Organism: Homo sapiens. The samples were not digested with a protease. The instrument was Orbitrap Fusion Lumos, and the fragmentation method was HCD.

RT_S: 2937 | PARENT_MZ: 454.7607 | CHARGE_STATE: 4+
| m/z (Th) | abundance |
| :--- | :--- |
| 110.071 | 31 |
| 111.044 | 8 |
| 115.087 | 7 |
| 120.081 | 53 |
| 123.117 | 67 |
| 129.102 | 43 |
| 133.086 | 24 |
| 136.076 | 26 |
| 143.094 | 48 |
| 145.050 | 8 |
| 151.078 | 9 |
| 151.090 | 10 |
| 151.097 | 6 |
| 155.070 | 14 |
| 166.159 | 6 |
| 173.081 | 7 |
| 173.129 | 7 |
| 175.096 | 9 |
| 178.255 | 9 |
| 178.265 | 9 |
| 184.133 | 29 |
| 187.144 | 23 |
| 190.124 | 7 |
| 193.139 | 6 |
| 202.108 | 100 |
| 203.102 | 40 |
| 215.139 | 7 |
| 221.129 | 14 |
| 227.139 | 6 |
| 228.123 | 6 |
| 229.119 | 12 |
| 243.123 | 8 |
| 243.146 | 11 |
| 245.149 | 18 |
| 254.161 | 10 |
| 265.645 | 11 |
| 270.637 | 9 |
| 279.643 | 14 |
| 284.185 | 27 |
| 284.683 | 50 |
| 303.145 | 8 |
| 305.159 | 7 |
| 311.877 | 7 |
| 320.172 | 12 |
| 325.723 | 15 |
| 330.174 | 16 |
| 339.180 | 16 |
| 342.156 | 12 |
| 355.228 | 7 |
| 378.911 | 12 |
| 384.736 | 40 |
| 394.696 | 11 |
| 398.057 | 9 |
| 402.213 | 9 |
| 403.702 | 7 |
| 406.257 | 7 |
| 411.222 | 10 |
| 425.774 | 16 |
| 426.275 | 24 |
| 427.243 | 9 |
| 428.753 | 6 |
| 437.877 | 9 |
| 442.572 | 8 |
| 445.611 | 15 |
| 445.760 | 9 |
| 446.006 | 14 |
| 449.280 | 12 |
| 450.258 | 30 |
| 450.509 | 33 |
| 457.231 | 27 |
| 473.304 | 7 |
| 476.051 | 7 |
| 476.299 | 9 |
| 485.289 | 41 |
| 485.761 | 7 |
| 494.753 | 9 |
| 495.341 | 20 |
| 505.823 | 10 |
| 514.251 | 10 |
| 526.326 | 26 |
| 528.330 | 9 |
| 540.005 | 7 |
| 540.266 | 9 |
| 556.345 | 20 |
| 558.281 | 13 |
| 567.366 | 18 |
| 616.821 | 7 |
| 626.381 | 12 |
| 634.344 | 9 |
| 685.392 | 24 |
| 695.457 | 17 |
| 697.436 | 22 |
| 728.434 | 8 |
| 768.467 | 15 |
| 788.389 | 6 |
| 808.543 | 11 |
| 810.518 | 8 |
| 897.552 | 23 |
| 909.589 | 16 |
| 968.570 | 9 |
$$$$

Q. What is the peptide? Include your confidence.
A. YRHTFTLSLPRLKPS
Match probability: 0.99

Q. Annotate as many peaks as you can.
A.
110.07,immonium H
120.08,immonium F
136.08,immonium Y
203.10,y2
229.12,b3++
270.64,b4-H2O++
279.64,b4++
303.15,b2-NH3
320.17,b2
394.70,b6-H2O++
403.70,b6++
426.28,y4-H2O
449.28,y8++
450.26,precursor-H2O++++
450.51,precursor-NH3++++
457.23,b3
494.75,b8-H2O++
495.34,internal PRLK
505.82,y9++
540.27,b4-H2O
556.35,y10++
558.28,b4
697.44,y6
788.39,b6-H2O
810.52,y7
897.55,y8